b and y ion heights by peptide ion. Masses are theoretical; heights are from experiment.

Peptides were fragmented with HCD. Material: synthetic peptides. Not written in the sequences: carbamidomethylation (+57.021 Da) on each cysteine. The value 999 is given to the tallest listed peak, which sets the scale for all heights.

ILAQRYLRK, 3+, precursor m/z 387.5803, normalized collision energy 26
227.175 = 50 = b2
432.264 = 30 = y6++
467.783 = 999 = y7++
524.325 = 899 = y8++

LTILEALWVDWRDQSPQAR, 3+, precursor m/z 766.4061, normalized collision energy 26
175.119 = 20 = y1
215.139 = 250 = b2
328.223 = 130 = b3
441.307 = 70 = b4
471.267 = 20 = y4
479.247 = 30 = y8++
558.299 = 20 = y5
570.350 = 40 = b5
572.286 = 380 = y9++
629.800 = 160 = y10++
641.387 = 70 = b6
679.334 = 240 = y11++
686.358 = 50 = y6
754.471 = 30 = b7
772.374 = 749 = y12++
801.385 = 20 = y7
828.916 = 480 = y13++
864.434 = 719 = y14++
928.956 = 999 = y15++
940.550 = 10 = b8
985.498 = 889 = y16++
1042.040 = 490 = y17++
1092.563 = 120 = y18++
1143.565 = 10 = y9

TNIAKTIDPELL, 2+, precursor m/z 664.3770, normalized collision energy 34
132.102 = 170 = y1
216.098 = 999 = b2
245.186 = 430 = y2
329.182 = 370 = b3
400.219 = 200 = b4
429.240 = 30 = b8++
471.281 = 170 = y4
477.766 = 50 = b9++
528.314 = 70 = b5
542.288 = 40 = b10++
556.832 = 40 = y10++
586.308 = 20 = y5
629.362 = 150 = b6
742.446 = 120 = b7
857.473 = 490 = b8
928.535 = 40 = y8
954.525 = 30 = b9
999.572 = 90 = y9
1083.568 = 529 = b10
1112.656 = 60 = y10
1196.652 = 20 = b11

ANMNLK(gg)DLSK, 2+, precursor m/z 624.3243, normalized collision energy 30
147.113 = 200 = y1
186.087 = 999 = b2
234.145 = 360 = y2
317.128 = 150 = b3
347.229 = 240 = y3
409.243 = 40 = y6++
431.171 = 120 = b4
462.256 = 460 = y4
466.264 = 90 = y7++
531.784 = 290 = y8++
544.255 = 120 = b5
588.806 = 120 = y9++
704.394 = 779 = y5
786.393 = 40 = b6
817.478 = 599 = y6
901.420 = 40 = b7
931.521 = 949 = y7
1062.561 = 629 = y8
1101.536 = 20 = b9
1176.604 = 20 = y9

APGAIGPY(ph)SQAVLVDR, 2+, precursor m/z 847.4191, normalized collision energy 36
169.097 = 120 = b2
175.119 = 360 = y1
226.119 = 979 = b3
290.146 = 140 = y2
297.156 = 679 = b4
389.214 = 150 = y3
410.240 = 120 = b5
467.261 = 30 = b6
502.298 = 320 = y4
601.367 = 180 = y5
614.292 = 360 = y10++
642.803 = 170 = y11++
672.404 = 200 = y6
699.345 = 20 = y12++
800.462 = 100 = y7
811.901 = 20 = y15++
887.495 = 210 = y8
1130.524 = 100 = y9
1227.577 = 360 = y10
1284.598 = 999 = y11
1397.682 = 120 = y12
1525.741 = 60 = y14

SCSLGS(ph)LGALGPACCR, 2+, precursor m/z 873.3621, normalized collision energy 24
175.119 = 40 = y1
248.070 = 80 = b2
335.102 = 70 = b3
335.150 = 80 = y2
448.186 = 40 = b4
495.180 = 120 = y3
505.208 = 30 = b5
663.270 = 300 = y5
720.292 = 999 = y6
749.831 = 100 = y14++
833.376 = 390 = y7
904.413 = 170 = y8
961.434 = 619 = y9
1026.433 = 30 = b10
1074.518 = 120 = y10
1241.517 = 60 = y11
1298.538 = 110 = y12
1411.622 = 30 = y13

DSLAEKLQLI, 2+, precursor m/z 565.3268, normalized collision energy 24
132.102 = 420 = y1
203.066 = 290 = b2
245.186 = 729 = y2
316.150 = 370 = b3
373.245 = 70 = y3
387.187 = 300 = b4
407.755 = 10 = y7++
443.237 = 350 = b8++
464.297 = 290 = y8++
499.779 = 280 = b9++
507.813 = 20 = y9++
516.230 = 140 = b5
614.424 = 210 = y5
644.325 = 30 = b6
743.466 = 559 = y6
757.409 = 160 = b7
814.503 = 999 = y7
885.468 = 849 = b8
927.587 = 150 = y8
998.552 = 370 = b9

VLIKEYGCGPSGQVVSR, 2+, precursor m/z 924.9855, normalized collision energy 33
175.119 = 120 = y1
213.160 = 769 = b2
262.151 = 170 = y2
326.244 = 130 = b3
361.219 = 140 = y3
454.339 = 70 = b4
460.288 = 80 = y4
583.381 = 370 = b5
588.346 = 20 = y5
633.798 = 20 = y12++
645.368 = 90 = y6
732.400 = 30 = y7
746.445 = 170 = b6
762.367 = 839 = y14++
803.466 = 50 = b7
818.909 = 480 = y15++
829.453 = 270 = y8
875.451 = 110 = y16++
886.474 = 450 = y9
963.497 = 50 = b8
1020.518 = 40 = b9
1046.505 = 280 = y10
1103.526 = 919 = y11
1266.590 = 999 = y12
1389.683 = 20 = b13
1395.632 = 839 = y13
1488.752 = 40 = b14
1523.727 = 300 = y14
1587.820 = 20 = b15
1636.811 = 80 = y15

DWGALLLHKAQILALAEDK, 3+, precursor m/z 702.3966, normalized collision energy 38
147.113 = 611 = y1
262.140 = 971 = y2
302.114 = 721 = b2
359.135 = 999 = b3
391.182 = 305 = y3
430.172 = 389 = b4
462.219 = 721 = y4
543.256 = 139 = b5
553.311 = 28 = b10++
575.304 = 444 = y5
600.353 = 111 = y11++
646.341 = 555 = y6
656.340 = 28 = b6
668.883 = 305 = y12++
725.425 = 55 = y13++
759.425 = 444 = y7
781.967 = 83 = y14++
872.509 = 194 = y8
902.538 = 139 = y17++
1000.567 = 166 = y9
1071.604 = 500 = y10
1105.615 = 111 = b10
1199.699 = 333 = y11
1336.758 = 166 = y12

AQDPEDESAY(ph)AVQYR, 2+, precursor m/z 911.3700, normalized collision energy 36
175.119 = 210 = y1
200.103 = 300 = b2
315.130 = 220 = b3
338.182 = 210 = y2
466.241 = 380 = y3
519.226 = 20 = y8++
565.309 = 180 = y4
636.346 = 300 = y5
754.309 = 150 = y12++
879.376 = 450 = y6
950.413 = 470 = y7
1037.445 = 999 = y8
1166.488 = 240 = y9
1281.515 = 440 = y10
1410.557 = 130 = y11
1507.610 = 380 = y12

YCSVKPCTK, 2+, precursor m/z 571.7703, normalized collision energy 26
147.113 = 105 = y1
324.101 = 421 = b2
410.223 = 105 = y7++
411.133 = 53 = b3
490.239 = 526 = y8++
505.244 = 473 = y4
633.339 = 263 = y5
732.407 = 158 = y6
819.439 = 999 = y7
979.470 = 105 = y8
996.428 = 53 = b8

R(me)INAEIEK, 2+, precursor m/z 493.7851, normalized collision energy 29
147.113 = 500 = y1
276.155 = 290 = y2
299.669 = 70 = b5++
356.211 = 10 = b6++
389.239 = 150 = y3
398.251 = 30 = b3
469.288 = 110 = b4
518.282 = 10 = y4
598.331 = 999 = b5
703.362 = 10 = y6
711.415 = 769 = b6
816.446 = 20 = y7
840.457 = 879 = b7